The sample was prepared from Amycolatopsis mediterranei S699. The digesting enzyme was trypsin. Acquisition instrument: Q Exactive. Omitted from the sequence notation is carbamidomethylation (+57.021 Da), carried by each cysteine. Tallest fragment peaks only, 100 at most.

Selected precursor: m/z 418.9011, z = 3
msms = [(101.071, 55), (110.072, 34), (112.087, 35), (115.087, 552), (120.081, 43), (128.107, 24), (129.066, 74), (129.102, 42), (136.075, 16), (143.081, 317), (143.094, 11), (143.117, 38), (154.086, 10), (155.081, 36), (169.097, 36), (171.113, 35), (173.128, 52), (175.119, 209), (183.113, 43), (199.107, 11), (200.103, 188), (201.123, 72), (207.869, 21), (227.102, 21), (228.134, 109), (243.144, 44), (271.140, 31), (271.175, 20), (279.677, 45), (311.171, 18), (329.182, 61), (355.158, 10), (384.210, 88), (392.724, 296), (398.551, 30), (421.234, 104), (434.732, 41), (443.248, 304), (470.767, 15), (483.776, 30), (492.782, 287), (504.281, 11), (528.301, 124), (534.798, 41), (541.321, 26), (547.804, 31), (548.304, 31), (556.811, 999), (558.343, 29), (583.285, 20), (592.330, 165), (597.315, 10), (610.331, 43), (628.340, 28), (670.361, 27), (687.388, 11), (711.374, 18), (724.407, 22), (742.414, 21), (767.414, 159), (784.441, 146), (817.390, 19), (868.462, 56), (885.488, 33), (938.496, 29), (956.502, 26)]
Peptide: AAGAVTPEQVRR - 0.99
Calculated monoisotopic mass: 1253.6840 Da
Precursor error: -2.0 ppm
Protein match: Probable cytosol aminopeptidase (pepA, A0A9R0U7J2)
Organism: Amycolatopsis mediterranei
Measured neutral mass: 1253.681 Da
Order taken from the database: Q9-R11
What each peak is: 175.12 (y1+); 558.34 (y4+); 279.68 (y4++); 687.39 (y5+); 784.44 (y6+); 392.72 (y6++); 885.49 (y7+); 443.25 (y7++); 492.78 (y8++); 528.30 (y9++); 556.81 (y10++); 592.33 (y11++); 143.08 (b2+); 200.10 (b3+); 271.14 (b4+); 541.32 (y4-NH3+); 670.36 (y5-NH3+); 767.41 (y6-NH3+); 384.21 (y6-NH3++); 868.46 (y7-NH3+); 434.73 (y7-NH3++); 483.78 (y8-H2O++); 547.80 (y10-H2O++); 115.09 (a2+); 243.14 (a4+); 129.07 (internal AG); 143.12 (internal AV-CO); 171.11 (internal AV); 173.13 (internal VT-CO); 183.11 (internal VT-H2O); 199.11 (internal TP); 201.12 (internal VT); 227.10 (internal PE); 228.13 (internal QV); 329.18 (internal GAVT); 355.16 (internal PEQ); 610.33 (internal PEQVR); 101.07 (imm(Q)); 112.09 (imm(R-NH3)); 548.30 (y10-H2O++ 13C)